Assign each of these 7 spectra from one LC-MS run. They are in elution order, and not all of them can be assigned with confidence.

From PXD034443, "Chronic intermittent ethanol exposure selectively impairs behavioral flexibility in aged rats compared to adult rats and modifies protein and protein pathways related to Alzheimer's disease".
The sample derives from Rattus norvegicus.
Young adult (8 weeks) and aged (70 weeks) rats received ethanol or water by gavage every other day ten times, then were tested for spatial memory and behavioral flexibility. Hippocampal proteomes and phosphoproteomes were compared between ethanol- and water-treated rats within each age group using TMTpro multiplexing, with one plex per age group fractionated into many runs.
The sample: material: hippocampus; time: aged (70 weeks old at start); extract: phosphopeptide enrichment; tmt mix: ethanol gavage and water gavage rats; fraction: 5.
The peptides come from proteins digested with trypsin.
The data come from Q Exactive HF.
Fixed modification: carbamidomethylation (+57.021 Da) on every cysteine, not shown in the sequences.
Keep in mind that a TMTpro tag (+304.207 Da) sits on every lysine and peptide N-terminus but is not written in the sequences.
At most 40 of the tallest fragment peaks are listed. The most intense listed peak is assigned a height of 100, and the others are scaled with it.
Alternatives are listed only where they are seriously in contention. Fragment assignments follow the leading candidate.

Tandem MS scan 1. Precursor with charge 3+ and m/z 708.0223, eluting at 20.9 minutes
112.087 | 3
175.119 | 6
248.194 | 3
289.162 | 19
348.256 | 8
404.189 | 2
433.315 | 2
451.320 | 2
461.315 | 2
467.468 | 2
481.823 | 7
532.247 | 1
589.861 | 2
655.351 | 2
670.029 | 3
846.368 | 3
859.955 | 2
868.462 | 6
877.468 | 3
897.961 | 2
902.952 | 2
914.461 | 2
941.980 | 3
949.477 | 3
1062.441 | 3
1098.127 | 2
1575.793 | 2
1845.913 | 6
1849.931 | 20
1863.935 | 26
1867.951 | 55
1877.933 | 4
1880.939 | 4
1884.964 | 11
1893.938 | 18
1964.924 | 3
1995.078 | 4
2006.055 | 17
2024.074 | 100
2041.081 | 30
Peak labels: 289.162 is y3, 481.823 is b3-H3PO4²⁺, 868.462 is b10-H3PO4²⁺, 175.119 is y1, 1062.441 is y10, 112.087 is R-NH3 immonium, 846.368 is y8, 589.861 is b5-H3PO4²⁺, 404.189 is y4, 461.315 is b1, 532.247 is y5
Putative peptide: RKS(ph)SEGQEQDGGR
Posterior probability: 0.99
Calculated monoisotopic mass: 2121.0461 Da | Order taken from the database: K2-S3, S4-E5, G6-E8

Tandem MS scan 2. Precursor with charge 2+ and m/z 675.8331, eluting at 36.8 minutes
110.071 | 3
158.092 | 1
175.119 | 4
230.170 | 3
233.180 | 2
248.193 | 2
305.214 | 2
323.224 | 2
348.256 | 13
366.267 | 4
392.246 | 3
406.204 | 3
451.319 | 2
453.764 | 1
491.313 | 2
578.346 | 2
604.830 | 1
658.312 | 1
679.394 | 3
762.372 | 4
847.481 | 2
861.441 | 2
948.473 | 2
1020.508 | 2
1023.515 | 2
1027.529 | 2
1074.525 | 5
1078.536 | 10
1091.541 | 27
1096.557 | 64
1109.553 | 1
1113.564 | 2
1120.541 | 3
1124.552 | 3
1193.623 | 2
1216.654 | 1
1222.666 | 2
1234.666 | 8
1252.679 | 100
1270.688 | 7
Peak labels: 175.119 is y1, 762.372 is y8-H3PO4, 406.204 is y4, 392.246 is b1, 679.394 is b4, 861.441 is y9-H3PO4, 491.313 is b2, 305.214 is whole tag, 578.346 is b3, 847.481 is b6-H3PO4, 158.092 is y1-NH3
Putative peptide: SVSTVS(ph)SGSR
Posterior probability: 0.85
Calculated monoisotopic mass: 1349.6513 Da | Order taken from the database: V5-S6, S7-S9

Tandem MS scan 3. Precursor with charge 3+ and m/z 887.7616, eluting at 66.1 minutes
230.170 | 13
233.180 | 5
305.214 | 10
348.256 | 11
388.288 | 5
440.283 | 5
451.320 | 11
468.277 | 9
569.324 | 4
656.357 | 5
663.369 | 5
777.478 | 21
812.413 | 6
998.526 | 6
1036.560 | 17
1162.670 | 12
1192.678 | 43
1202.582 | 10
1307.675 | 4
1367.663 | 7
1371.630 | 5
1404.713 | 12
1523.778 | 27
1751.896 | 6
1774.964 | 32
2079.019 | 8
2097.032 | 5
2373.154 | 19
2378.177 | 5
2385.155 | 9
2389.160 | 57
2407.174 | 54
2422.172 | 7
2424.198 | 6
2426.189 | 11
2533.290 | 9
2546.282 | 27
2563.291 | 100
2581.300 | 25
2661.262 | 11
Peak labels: 1192.678 is y7, 1523.778 is y10, 777.478 is y4, 451.320 is y1, 2661.262 is precursor, 305.214 is whole tag, 468.277 is b1, 812.413 is b5-H3PO4, 1751.896 is y12, 656.357 is b3, 1371.630 is b10-H3PO4, 440.283 is a1, 569.324 is b2
Putative peptide: YTSS(ph)SLDSEDCRVPTQK
Posterior probability: 0.50
Alternatives: YTSSS(ph)LDSEDCRVPTQK, probability 0.45
Taxon: Rattus norvegicus

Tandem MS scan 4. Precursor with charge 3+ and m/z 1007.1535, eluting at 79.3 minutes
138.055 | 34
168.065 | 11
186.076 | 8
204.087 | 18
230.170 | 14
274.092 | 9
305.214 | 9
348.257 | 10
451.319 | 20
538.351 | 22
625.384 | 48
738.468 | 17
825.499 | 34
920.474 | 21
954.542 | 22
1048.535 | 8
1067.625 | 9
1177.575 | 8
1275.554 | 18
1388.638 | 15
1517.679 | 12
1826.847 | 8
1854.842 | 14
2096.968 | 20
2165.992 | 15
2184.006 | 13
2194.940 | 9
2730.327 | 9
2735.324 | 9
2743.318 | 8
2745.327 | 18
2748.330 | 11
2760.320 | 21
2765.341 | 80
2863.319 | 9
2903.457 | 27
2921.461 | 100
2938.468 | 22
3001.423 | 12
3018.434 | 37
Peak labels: 625.384 is y3, 825.499 is y5, 954.542 is y6, 538.351 is y2, 920.474 is b6-H3PO4, 451.319 is y1, 2096.968 is b16-H3PO4, 1275.554 is b8, 738.468 is y4, 1388.638 is b9, 1854.842 is b14-H3PO4, 2184.006 is b17-H3PO4, 1517.679 is b10, 305.214 is whole tag, 1067.625 is y7, 2194.940 is b16, 1177.575 is b8-H3PO4, 1048.535 is b7-H3PO4
Putative peptide: ES(ph)SRSSQEIETSSCLESLSSK
Posterior probability: 0.25
Alternatives: ESSRSS(ph)QEIETSSCLESLSSK, probability 0.25; ESS(ph)RSSQEIETSSCLESLSSK, probability 0.25; ESSRS(ph)SQEIETSSCLESLSSK, probability 0.20

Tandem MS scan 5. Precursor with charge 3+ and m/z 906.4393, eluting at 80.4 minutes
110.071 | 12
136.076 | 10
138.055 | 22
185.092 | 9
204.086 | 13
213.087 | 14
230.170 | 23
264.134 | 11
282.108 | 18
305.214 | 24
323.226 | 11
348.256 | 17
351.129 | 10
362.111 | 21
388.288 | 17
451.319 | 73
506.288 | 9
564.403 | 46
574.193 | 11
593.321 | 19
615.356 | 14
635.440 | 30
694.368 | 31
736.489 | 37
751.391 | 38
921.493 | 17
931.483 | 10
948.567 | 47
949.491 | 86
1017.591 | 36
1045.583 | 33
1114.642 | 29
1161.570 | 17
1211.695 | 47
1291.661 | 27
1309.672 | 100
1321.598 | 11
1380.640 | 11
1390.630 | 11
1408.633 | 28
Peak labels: 1309.672 is y9, 949.491 is b7, 451.319 is y1, 948.567 is y6, 1211.695 is y9-H3PO4, 564.403 is y2, 751.391 is b5, 736.489 is y4, 1017.591 is y7-H3PO4, 694.368 is b4, 635.440 is y3, 1114.642 is y8-H3PO4, 1408.633 is b11, 1291.661 is y9-H2O, 305.214 is whole tag, 362.111 is PPS(ph) internal, 593.321 is b3, 1161.570 is b9, 921.493 is a7, 213.087 is PD internal, 1380.640 is a11, 1321.598 is b10, 574.193 is PPS(ph)PD internal, 1390.630 is b11-H2O, 931.483 is b7-H2O, 185.092 is SP internal, 506.288 is b2
Putative peptide: NSSTGPTPDCSPPS(ph)PDTALK
Posterior probability: 0.99
Calculated monoisotopic mass: 2716.2912 Da | Order taken from the database: N1-S2, P6-T7, P8-D9, P12-S14, P15-D16

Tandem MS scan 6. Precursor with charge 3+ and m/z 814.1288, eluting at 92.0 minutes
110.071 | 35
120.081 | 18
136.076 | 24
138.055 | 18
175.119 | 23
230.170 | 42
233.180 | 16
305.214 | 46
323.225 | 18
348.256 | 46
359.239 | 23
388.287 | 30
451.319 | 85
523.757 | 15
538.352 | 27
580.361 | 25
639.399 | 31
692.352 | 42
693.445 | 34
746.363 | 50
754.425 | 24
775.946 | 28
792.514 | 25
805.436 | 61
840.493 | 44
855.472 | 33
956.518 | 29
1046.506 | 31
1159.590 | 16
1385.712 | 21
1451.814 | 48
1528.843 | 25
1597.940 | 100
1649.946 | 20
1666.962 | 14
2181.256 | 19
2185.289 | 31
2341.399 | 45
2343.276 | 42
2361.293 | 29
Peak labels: 451.319 is y1, 1451.814 is b9-H3PO4, 305.214 is whole tag, 693.445 is y3, 775.946 is b10-H3PO4²⁺, 580.361 is y2, 792.514 is y4, 1385.712 is y10-NH3, 1649.946 is b11-H3PO4
Putative peptide: KIMGGS(ph)GTEVVLEK
Posterior probability: 0.60
Alternatives: KIMGGSGT(ph)EVVLEK, probability 0.30
Taxon: Rattus norvegicus

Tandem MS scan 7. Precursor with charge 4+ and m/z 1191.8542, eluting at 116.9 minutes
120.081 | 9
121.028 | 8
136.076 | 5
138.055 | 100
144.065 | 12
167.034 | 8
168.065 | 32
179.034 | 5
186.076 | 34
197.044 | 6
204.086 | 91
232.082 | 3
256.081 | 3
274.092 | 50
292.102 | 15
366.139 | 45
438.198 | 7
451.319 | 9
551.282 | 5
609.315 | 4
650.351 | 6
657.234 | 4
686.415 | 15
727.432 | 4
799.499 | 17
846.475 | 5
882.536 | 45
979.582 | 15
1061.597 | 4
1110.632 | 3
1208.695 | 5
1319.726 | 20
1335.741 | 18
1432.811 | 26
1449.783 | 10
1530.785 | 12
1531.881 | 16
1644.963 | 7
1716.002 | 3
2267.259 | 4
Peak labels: 882.536 is b6-H3PO4, 1432.811 is b11-H3PO4, 1319.726 is b10-H3PO4, 1335.741 is y12, 799.499 is b5, 1531.881 is b12-H3PO4, 686.415 is b4, 979.582 is b7-H3PO4, 1530.785 is b11, 1449.783 is y13, 120.081 is F immonium, 1644.963 is b13-H3PO4, 438.198 is PPDQ internal, 650.351 is PPDQLV internal, 846.475 is y8-H2O, 551.282 is PPDQL internal, 136.076 is Y immonium, 609.315 is PQFVH internal, 727.432 is y7, 1110.632 is y10, 1716.002 is b14-H3PO4
Putative peptide: GQPVLT(ph)PPDQLVIANIDQSDFEGFSYVNPQFVHPILQSAV
Posterior probability: 0.90
Calculated monoisotopic mass: 4763.3849 Da | Taxon: Rattus norvegicus | Order taken from the database: G1-V4, T6-L11, V12-V27, P29-Q30, F31-H33, P34-V40